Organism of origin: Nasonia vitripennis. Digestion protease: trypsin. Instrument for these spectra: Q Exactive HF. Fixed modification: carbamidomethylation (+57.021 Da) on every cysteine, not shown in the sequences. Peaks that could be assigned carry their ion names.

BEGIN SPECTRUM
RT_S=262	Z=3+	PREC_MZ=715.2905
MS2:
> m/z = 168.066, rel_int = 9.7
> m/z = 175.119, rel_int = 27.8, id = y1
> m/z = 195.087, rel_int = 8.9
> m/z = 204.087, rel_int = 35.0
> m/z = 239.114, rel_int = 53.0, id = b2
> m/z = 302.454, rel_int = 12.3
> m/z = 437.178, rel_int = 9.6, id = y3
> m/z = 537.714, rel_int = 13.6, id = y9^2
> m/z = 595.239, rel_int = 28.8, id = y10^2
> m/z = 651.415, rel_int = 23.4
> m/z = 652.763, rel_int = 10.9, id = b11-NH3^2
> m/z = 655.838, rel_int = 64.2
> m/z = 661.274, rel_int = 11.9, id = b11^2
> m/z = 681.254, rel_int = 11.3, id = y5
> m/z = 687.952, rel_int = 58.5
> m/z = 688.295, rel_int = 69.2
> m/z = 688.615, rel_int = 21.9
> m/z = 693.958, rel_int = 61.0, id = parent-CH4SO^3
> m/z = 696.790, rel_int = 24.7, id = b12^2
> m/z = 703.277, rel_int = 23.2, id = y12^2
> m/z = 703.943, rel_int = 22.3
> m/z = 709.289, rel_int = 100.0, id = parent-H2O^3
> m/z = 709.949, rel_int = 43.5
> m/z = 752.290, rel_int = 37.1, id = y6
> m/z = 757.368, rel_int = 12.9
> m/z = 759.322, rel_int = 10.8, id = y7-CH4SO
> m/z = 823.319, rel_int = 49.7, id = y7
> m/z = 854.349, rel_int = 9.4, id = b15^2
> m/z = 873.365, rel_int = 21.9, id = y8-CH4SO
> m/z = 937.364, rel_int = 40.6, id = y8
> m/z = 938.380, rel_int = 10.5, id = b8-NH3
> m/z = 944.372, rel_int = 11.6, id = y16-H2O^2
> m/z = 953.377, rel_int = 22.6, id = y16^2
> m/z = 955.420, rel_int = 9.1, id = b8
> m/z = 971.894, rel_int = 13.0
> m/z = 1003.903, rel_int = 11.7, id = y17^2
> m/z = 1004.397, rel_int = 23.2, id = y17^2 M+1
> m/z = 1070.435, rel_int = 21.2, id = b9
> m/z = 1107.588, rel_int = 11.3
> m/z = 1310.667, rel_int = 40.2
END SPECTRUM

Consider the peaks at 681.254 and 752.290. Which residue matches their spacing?
The observed gap, 71.036, agrees with the residue mass of alanine (A), 71.037.

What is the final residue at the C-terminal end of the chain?
It is arginine (R).

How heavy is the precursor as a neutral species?
Mass (neutral) 2142.850 Da, computed as (m/z − 1.00728) × 3.

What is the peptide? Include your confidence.
HTENEKTDDHNAAEDM[Oxidation]DR (prob. 99%)

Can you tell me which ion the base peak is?
m/z 709.289 is due to parent-H2O^3, that is, the whole peptide after loss of water.

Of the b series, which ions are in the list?
b2, b8, b9, b11, b12 and b15.

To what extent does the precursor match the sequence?
The deviation from the calculated m/z of 715.2909 is -0.6 ppm.